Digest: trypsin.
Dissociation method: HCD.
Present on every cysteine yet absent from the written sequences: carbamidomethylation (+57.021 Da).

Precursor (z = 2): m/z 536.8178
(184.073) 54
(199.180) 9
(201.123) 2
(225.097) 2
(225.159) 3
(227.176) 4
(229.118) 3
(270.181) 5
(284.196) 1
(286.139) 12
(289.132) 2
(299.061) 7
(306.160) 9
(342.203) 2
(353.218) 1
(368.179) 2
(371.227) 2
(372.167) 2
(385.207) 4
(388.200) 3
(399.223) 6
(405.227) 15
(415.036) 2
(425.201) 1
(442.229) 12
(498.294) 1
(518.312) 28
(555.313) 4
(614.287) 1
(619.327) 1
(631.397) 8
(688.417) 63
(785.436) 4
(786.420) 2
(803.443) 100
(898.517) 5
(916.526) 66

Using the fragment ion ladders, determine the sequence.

Precursor m/z 536.8178 at 2+ works out to 1071.621 Da neutral mass.

We read the y series from the C-terminus, starting from water plus a proton (19.018):
y2 306.160: +287.142 = maybe M + R, or T + W; order not shown
y3 405.227: +99.067 = V
y4 518.312: +113.085 = L/I
y5 631.397: +113.085 = L/I
y6 688.417: +57.020 = G
y7 803.443: +115.026 = D
y8 916.526: +113.083 = L/I
From the last y ion to the whole peptide (MH+): 156.10 = maybe R, or G + V; order not shown

In the b series, reading runs from the N-terminus and begins at a proton (1.007):
b2 270.181: +269.174 = maybe L/I + R; order not shown
b3 385.207: +115.026 = D
b4 442.229: +57.022 = G
b5 555.313: +113.084 = L/I

Combined: [156.10 Da]LDGLLV[287.142 Da]. These steps give only the mass of each gap. Mass does not tell L from I, so L stands for either.

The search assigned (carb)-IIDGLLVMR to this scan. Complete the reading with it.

- (carb)-I: calculated 156.090, observed 156.10
- MR: calculated 287.142, observed 287.142
Total: 1071.611 Da calculated, 1071.621 Da from the precursor.

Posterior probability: 0.99
Ions assigned:
* 199.18 = internal LL-CO
* 201.12 = internal ID-CO
* 227.18 = internal LL
* 229.12 = internal ID
* 270.18 = b2
* 284.20 = internal GLL
* 286.14 = internal IDG
* 289.13 = y2-NH3
* 306.16 = y2
* 385.21 = b3
* 388.20 = y3-NH3
* 399.22 = internal IDGL
* 405.23 = y3
* 442.23 = b4
* 518.31 = y4
* 555.31 = b5
* 631.40 = y5
* 688.42 = y6
* 785.44 = y7-H2O
* 786.42 = y7-NH3
* 803.44 = y7
* 916.53 = y8